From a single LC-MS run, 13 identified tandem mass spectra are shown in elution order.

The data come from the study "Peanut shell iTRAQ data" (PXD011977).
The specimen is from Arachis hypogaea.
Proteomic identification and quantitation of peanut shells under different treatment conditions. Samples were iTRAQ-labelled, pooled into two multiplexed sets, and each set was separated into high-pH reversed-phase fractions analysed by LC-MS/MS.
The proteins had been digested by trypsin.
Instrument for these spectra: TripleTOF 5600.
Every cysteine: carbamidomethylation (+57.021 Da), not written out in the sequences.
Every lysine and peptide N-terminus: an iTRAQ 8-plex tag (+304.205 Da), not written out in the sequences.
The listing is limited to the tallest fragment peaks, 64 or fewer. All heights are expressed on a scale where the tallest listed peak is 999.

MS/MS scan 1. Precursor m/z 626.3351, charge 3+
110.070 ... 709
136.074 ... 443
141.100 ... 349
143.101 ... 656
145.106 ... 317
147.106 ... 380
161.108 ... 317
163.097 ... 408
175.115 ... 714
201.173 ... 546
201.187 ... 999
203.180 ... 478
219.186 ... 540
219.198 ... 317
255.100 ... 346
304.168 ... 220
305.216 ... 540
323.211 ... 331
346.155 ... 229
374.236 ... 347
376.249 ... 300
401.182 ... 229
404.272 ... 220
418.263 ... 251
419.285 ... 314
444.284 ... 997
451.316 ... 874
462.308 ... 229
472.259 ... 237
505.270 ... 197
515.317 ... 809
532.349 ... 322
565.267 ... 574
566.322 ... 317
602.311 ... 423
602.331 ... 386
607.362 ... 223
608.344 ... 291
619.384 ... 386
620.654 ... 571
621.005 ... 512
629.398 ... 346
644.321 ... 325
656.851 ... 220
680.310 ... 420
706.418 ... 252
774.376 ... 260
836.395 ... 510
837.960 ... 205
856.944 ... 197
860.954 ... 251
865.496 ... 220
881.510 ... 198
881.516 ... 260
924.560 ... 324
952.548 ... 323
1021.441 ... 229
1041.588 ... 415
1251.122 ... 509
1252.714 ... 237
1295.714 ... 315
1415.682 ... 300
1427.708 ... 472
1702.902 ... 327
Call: RAPPLSDRDFNER, confident, 99%
Explained intensity: 24% | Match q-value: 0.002 | Neutral mass: 1875.983 Da
Labelled peaks:
y1 175.115
y3-NH3 401.182
b2-NH3 515.317
b2 532.349
y4 565.267
precursor-NH3+++ 620.654
b3 629.398
b9++ 656.851
y5 680.310
y6 836.395
y8-NH3 1021.441
b7 1041.588
b9-NH3 1295.714
b12 1702.902

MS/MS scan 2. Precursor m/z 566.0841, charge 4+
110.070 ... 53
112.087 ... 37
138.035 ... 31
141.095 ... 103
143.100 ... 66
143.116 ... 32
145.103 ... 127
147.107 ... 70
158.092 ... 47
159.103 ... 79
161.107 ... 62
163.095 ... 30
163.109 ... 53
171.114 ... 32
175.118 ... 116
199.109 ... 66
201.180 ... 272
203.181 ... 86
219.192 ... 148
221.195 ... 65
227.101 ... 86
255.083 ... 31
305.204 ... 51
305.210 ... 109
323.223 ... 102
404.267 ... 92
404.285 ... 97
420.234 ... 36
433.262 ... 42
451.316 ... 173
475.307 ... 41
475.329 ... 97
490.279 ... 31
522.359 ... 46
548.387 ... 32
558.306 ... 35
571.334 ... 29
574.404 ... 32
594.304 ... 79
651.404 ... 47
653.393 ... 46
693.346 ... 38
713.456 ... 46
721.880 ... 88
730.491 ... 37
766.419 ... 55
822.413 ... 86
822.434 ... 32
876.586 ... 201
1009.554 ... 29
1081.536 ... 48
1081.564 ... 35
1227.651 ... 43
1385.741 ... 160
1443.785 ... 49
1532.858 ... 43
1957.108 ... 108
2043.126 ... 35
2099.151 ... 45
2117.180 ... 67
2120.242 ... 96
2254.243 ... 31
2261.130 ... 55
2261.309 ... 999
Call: VAVRPEANEDGIVKR, probable, 90%
Explained intensity: 38% | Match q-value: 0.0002 | Neutral mass: 2260.307 Da
Labelled peaks:
imm. R-NH3 112.087
y1-NH3 158.092
y1 175.118
tag ion 305.210
b1 404.285
b8++ 571.334
b4-NH3 713.456
b11++ 721.880
b4 730.491
y11++ 766.419
y5 876.586
b10 1385.741
precursor 2261.309

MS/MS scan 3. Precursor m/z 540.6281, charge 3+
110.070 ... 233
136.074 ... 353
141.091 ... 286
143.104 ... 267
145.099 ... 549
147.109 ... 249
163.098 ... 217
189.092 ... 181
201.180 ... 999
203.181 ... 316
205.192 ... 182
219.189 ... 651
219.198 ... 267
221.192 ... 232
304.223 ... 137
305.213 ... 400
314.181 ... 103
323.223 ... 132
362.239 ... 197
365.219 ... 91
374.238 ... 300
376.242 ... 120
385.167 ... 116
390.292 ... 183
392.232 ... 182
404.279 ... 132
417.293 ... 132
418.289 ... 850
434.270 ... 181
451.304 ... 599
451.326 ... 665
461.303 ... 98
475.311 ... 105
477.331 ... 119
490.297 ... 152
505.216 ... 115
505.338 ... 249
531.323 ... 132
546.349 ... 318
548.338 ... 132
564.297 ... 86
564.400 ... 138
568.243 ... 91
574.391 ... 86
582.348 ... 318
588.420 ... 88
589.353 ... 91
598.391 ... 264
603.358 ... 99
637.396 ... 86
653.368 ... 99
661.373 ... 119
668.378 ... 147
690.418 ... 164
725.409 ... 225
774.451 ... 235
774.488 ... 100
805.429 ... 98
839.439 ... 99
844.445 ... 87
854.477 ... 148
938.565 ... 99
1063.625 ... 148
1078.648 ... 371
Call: LQGSDGCFK, confident, 99%
Explained intensity: 20% | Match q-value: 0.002 | Taxon: Arachis hypogaea | Neutral mass: 1618.862 Da
Labelled peaks:
tag ion 305.213
b1 418.289
y1 451.326
b2 546.349
y2 598.391
b4 690.418
b5 805.429
b6-H2O 844.445

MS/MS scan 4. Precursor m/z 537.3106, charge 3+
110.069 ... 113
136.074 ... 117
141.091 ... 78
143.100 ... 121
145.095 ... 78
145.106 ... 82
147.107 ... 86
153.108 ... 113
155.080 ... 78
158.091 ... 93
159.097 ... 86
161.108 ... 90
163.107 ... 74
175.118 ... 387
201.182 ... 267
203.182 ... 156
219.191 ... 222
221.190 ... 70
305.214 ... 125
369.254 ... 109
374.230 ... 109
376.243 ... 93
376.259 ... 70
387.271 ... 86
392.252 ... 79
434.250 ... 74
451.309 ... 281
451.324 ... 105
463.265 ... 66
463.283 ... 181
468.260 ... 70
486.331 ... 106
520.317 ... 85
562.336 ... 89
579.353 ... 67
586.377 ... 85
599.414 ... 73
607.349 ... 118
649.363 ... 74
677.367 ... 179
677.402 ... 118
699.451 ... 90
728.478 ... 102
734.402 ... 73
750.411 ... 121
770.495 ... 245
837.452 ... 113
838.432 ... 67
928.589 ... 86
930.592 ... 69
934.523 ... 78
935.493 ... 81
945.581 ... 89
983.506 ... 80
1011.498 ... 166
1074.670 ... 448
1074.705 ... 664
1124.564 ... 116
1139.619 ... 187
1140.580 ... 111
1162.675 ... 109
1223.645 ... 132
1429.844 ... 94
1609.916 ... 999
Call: YREEELVVLR, confident, 99%
Explained intensity: 28% | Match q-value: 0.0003 | Taxon: Arachis hypogaea | Neutral mass: 1608.910 Da
Labelled peaks:
imm. Y 136.074
y1-NH3 158.091
y1 175.118
y3 387.271
y4 486.331
y5 599.414
b2-NH3 607.349
y6 728.478
a5 983.506
b5 1011.498
b6 1124.564
b7 1223.645
precursor 1609.916

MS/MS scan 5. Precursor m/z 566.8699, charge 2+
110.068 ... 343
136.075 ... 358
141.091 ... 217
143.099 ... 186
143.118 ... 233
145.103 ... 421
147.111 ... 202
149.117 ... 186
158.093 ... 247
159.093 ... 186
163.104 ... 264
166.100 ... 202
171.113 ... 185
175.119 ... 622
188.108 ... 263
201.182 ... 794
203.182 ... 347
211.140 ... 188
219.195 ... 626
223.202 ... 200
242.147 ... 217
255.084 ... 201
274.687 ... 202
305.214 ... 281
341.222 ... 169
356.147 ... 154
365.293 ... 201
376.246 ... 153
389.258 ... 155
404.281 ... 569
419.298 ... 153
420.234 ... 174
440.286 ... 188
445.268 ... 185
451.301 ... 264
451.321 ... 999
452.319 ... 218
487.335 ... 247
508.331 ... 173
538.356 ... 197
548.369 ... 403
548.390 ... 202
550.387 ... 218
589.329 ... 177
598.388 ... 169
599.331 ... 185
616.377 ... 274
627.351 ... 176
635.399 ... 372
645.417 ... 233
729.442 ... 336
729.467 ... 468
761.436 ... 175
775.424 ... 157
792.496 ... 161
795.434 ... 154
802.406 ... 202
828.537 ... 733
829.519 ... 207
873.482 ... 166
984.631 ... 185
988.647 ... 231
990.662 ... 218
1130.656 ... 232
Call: VIQVITR, probable, 90%
Explained intensity: 16% | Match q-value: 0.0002 | Neutral mass: 1131.725 Da
Labelled peaks:
y1-NH3 158.093
y1 175.119
tag ion 305.214
y3 389.258
b1 404.281
y5 616.377
b3 645.417
y6 729.467

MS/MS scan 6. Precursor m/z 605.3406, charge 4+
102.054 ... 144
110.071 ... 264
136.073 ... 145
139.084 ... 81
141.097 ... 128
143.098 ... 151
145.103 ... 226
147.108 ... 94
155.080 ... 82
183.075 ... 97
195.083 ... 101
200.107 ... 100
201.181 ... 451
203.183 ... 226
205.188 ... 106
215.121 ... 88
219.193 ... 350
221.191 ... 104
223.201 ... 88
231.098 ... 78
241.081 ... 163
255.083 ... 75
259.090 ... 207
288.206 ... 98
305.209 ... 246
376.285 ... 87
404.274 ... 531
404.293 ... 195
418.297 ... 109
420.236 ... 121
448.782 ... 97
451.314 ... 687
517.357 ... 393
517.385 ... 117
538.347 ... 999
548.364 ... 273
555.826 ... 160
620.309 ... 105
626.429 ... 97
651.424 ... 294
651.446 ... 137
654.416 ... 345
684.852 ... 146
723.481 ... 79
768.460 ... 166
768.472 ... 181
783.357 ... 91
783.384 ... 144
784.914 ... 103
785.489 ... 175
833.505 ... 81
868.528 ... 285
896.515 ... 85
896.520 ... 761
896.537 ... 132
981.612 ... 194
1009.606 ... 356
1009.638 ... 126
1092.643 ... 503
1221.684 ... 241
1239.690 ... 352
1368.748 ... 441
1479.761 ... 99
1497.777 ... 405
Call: VLHGGQLTEEEAQALSK, confident, 99%
Explained intensity: 63% | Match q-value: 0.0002 | Neutral mass: 2417.333 Da
Labelled peaks:
imm. E 102.054
imm. H 110.071
int(EE-H2O) 241.081
int(EE) 259.090
tag ion 305.209
a1 376.285
b1 404.274
y1 451.314
b2 517.357
y2 538.347
b8++ 555.826
a3 626.429
y3 651.424
b3 654.416
b5 768.472
b12++ 784.914
y5-NH3 833.505
a6 868.528
b6 896.520
a7 981.612
b7 1009.606
b8-H2O 1092.643
b9-H2O 1221.684
b9 1239.690
b10 1368.748
b11-H2O 1479.761
b11 1497.777

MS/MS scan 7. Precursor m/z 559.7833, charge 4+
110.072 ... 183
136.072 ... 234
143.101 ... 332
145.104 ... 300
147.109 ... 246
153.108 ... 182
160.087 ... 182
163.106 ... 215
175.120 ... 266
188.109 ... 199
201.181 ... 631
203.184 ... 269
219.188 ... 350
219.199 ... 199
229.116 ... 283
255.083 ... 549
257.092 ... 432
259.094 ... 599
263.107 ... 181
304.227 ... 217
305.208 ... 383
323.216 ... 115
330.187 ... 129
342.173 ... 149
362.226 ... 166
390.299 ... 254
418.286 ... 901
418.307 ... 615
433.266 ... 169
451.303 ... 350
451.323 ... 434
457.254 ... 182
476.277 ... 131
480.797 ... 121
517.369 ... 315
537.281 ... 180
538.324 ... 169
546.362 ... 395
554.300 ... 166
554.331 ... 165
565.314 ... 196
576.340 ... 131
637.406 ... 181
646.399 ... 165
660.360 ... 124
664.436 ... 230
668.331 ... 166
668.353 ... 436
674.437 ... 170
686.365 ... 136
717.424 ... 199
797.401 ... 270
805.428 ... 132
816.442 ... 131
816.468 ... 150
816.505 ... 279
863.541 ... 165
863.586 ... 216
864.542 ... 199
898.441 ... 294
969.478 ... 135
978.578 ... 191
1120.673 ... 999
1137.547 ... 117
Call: LQGSDFDSLATEGGPGPQR, confident, 99%
Explained intensity: 20% | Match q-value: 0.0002 | Taxon: Arachis hypogaea | Neutral mass: 2235.104 Da
Labelled peaks:
y1 175.120
a1 390.299
b1 418.307
y4 457.254
y5-NH3 537.281
b2 546.362
y5 554.300
y7 668.353
y8 797.401
b5 805.428
y9 898.441
y10 969.478
b8-NH3 1137.547

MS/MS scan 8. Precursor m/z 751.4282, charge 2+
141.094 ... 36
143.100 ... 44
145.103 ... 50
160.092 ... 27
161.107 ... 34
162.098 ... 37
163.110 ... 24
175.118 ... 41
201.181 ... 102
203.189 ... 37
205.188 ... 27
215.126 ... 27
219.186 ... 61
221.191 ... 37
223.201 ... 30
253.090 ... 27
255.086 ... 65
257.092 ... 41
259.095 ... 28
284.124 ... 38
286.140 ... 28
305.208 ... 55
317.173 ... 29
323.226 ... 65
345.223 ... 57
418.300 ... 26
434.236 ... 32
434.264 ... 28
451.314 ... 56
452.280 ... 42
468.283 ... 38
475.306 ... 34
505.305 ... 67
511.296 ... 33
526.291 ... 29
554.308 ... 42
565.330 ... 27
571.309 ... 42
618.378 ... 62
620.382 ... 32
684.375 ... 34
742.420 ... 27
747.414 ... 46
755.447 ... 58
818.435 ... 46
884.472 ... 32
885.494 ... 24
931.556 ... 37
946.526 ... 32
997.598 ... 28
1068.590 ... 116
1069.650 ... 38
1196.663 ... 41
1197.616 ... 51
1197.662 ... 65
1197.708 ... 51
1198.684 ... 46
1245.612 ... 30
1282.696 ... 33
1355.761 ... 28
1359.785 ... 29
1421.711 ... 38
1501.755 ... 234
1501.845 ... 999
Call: EAIEALPEGLR, probable, 95%
Explained intensity: 43% | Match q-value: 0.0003 | Neutral mass: 1500.842 Da
Labelled peaks:
y1 175.118
y3 345.223
y8-NH3++ 434.236
b1 434.264
y10-NH3++ 526.291
y5 571.309
b3 618.378
precursor-H2O++ 742.420
b4 747.414
y7 755.447
y8 884.472
b6 931.556
y10 1068.590
b9-H2O 1196.663
precursor 1501.845

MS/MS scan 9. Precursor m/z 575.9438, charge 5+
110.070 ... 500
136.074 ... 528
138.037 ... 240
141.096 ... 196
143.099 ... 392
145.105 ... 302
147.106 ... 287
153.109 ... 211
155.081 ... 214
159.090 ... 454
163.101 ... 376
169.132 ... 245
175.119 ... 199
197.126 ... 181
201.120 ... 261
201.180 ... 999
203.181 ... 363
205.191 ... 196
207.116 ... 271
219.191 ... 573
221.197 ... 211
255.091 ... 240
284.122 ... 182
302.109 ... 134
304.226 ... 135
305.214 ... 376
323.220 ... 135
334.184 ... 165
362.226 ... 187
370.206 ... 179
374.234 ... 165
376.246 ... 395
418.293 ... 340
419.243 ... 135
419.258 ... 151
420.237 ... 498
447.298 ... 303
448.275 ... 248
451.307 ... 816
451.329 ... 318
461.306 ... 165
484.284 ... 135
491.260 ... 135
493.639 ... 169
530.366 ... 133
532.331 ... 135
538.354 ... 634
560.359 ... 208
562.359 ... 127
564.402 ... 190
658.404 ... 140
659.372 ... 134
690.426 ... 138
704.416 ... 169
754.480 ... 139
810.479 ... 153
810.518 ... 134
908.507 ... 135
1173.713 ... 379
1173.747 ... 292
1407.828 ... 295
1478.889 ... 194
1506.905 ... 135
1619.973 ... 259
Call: DAHLKPHVLPVFFDISK, probable, 90%
Explained intensity: 18% | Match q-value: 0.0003 | Neutral mass: 2874.683 Da
Labelled peaks:
imm. H 110.070
b1 420.237
y2 538.354
b7++ 704.416
b5 1173.713
b7 1407.828
a8 1478.889
b8 1506.905
b9 1619.973

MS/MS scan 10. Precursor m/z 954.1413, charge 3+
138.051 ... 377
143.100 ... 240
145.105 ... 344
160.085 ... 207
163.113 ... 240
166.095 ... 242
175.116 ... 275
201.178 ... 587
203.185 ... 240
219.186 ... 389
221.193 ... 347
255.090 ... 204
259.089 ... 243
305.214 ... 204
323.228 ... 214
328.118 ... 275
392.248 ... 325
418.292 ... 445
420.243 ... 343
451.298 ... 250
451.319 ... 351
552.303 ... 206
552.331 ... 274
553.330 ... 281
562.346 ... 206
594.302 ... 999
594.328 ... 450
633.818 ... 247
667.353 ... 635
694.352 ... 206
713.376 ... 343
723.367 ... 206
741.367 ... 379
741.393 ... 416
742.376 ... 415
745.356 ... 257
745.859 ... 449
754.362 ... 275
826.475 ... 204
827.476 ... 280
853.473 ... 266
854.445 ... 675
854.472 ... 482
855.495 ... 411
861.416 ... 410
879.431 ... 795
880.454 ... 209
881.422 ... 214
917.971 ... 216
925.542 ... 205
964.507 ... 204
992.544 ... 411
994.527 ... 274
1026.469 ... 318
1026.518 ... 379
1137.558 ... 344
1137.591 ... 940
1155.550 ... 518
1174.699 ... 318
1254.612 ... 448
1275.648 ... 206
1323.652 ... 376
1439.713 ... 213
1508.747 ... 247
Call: TRPSFEDEGPSVVEFPDDYTIR, probable, 90%
Explained intensity: 30% | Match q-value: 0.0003 | Neutral mass: 2859.402 Da
Labelled peaks:
y1 175.116
tag ion 305.214
int(PDD) 328.118
b8++ 633.818
y5 667.353
b11-H2O++ 745.356
b11-NH3++ 745.859
b11++ 754.362
y7-H2O 861.416
y7 879.431
b14++ 917.971
y8 1026.469
b7 1137.591
y9 1155.550
y10 1254.612
b9 1323.652

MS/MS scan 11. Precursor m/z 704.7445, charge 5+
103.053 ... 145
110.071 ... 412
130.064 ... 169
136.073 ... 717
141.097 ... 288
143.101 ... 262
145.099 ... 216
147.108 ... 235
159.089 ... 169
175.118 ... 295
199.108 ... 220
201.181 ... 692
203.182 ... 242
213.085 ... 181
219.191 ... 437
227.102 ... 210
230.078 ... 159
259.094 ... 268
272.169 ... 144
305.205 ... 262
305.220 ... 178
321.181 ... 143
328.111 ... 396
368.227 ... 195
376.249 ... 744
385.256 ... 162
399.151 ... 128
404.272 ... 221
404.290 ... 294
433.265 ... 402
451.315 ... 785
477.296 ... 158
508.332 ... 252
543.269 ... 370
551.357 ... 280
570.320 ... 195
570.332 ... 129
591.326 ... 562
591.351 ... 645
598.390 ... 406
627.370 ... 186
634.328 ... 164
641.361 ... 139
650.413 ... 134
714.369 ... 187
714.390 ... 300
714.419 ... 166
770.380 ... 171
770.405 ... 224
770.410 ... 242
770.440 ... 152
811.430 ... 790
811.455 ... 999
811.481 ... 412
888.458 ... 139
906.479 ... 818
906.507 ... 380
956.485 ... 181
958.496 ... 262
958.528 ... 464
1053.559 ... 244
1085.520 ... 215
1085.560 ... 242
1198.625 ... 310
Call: AGHAEWELPDDAGSYNDVPESTEFFK, probable, 90%
Explained intensity: 30% | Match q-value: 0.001 | Neutral mass: 3518.686 Da
Labelled peaks:
imm. H 110.071
imm. Y 136.073
int(PDD) 328.111
b1 376.249
int(PDDA) 399.151
b2 433.265
y1 451.315
b7++ 543.269
b3 570.332
y2 598.390
b4 641.361
b5 770.410
b6 956.485
y5-NH3 958.528
b7 1085.520
b8 1198.625

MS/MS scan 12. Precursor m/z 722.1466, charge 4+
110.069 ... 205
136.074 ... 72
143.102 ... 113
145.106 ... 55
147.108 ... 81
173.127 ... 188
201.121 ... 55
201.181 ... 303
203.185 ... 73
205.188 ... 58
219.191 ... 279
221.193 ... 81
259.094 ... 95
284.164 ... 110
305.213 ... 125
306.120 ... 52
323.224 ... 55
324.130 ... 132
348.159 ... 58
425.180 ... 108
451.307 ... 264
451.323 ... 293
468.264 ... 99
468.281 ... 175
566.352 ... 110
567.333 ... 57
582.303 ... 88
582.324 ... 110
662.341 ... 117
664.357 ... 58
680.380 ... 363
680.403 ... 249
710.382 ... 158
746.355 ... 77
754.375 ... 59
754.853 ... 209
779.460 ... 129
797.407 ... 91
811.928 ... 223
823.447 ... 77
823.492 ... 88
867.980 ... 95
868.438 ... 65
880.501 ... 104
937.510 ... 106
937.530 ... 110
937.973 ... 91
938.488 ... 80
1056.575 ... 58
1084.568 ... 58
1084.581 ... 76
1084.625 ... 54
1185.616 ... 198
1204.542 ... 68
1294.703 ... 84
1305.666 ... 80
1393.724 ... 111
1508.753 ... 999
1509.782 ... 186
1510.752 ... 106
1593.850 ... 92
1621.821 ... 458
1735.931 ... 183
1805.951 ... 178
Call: YNAGLNFTHADLIASLTVNDK, confident, 99%
Explained intensity: 55% | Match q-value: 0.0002 | Taxon: Arachis hypogaea | Neutral mass: 2884.557 Da
Labelled peaks:
imm. H 110.069
imm. Y 136.074
tag ion 305.213
int(HAD) 324.130
int(THAD) 425.180
y1 451.323
b1 468.281
y2 566.352
y8-H2O++ 567.333
b2 582.324
y3 680.380
y10-H2O++ 680.403
b4 710.382
b11-NH3++ 746.355
y4 779.460
b5 823.447
y5 880.501
b6 937.510
b15-H2O++ 937.973
b15-NH3++ 938.488
b7 1084.568
b8 1185.616
b9-NH3 1305.666
b10 1393.724
b11 1508.753
a12 1593.850
b12 1621.821
b14 1805.951

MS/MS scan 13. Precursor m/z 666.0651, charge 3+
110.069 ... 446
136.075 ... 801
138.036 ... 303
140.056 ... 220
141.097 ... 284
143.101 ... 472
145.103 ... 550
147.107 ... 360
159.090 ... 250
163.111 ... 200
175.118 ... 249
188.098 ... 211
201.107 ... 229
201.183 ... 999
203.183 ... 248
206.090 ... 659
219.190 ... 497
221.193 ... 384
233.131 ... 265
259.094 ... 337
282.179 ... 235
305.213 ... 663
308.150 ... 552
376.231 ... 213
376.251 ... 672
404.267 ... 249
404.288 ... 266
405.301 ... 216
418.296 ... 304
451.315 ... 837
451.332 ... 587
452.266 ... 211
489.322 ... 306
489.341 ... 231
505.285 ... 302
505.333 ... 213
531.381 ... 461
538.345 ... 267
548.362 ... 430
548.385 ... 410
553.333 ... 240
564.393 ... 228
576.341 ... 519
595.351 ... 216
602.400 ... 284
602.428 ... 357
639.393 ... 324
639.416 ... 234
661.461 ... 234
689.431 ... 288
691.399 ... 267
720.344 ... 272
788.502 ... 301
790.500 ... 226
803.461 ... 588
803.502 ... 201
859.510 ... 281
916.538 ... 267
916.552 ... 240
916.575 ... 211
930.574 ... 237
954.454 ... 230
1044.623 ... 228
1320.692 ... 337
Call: AEAINLLGASLTSK, probable, 90%
Explained intensity: 17% | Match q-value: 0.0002 | Neutral mass: 1995.173 Da
Labelled peaks:
tag ion 305.213
b1 376.251
y1 451.315
b2 505.285
y2 538.345
y3 639.393
b5 803.461
b6 916.538